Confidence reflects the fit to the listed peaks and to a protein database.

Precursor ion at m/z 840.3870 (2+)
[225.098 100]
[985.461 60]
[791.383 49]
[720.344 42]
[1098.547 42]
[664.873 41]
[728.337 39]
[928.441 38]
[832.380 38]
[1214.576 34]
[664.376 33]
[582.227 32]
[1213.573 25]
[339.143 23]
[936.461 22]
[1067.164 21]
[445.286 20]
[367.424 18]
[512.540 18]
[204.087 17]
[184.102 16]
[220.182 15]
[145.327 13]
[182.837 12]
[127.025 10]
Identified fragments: 720.344 is y6, 791.383 is y7, 928.441 is y8, 985.461 is y9, 1098.547 is y10, 1213.573 is y11, 728.337 is y13²⁺, 225.098 is b2, 339.143 is b3, 582.227 is b5, 1214.576 is y11+i
Putative peptide: SHNQDLGHAGSC[+57.0215]LQR, confident
Error: +0.0 ppm
Matched intensity: 62%
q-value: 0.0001
Measured neutral mass: 1678.759 Da
Order not shown by the fragments: S1-H2, G10-R15

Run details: The digestion used trypsin. Fragment ions were generated by HCD.